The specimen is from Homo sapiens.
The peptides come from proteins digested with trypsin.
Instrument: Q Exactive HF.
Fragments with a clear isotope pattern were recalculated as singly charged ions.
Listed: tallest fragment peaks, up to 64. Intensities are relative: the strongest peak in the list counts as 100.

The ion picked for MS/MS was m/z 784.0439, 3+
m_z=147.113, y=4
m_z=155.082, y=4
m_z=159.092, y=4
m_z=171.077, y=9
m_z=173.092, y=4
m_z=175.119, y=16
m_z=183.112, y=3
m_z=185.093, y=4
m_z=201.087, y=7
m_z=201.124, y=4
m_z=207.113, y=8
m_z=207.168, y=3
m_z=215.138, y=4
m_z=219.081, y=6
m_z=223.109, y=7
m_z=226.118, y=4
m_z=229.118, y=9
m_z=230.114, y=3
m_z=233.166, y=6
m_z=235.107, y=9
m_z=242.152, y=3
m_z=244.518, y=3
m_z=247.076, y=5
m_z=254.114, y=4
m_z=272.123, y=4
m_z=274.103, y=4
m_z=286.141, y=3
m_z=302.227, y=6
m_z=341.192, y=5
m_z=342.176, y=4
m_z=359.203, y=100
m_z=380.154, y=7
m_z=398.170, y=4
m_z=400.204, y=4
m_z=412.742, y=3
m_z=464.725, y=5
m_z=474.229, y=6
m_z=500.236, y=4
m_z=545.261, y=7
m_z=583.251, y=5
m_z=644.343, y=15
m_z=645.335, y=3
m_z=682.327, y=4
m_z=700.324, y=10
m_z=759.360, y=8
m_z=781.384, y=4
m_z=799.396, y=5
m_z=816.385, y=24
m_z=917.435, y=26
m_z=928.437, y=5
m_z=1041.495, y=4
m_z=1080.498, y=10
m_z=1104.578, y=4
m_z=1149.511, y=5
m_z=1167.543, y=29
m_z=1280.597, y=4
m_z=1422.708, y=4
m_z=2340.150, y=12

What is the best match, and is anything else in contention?
#1 EAAGSAGGVVEAAISYTGDVADPSR - confident, 99%

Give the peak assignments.
173.092 a2, 175.119 y1, 183.112 internal IS-H2O, 185.093 internal PS, 201.087 b2, 201.124 internal IS, 229.118 internal VE, 254.114 b3-H2O, 272.123 b3, 274.103 internal TGD, 286.141 internal DVA, 341.192 y3-H2O, 342.176 y3-NH3, 359.203 y3, 398.170 b5-H2O, 474.229 y4, 545.261 y5, 583.251 b8-H2O, 644.343 y6, 682.327 b9-H2O, 700.324 b9, 759.360 y7, 781.384 b10-H2O, 799.396 b10, 816.385 y8, 917.435 y9, 928.437 b11, 1080.498 y10, 1149.511 y11-H2O, 1167.543 y11, 1280.597 y12, 1422.708 y14

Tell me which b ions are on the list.
b2, b3, b9, b10 and b11.

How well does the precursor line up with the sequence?
The expected m/z is 784.0434, making the error +0.6 ppm.

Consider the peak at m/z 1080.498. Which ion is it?
m/z 1080.498, ion y10, the last 10 residues (YTGDVADPSR), charge 1+.

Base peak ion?
The peak at m/z 359.203 comes from y3, that is, the last 3 residues (PSR), charge 1+.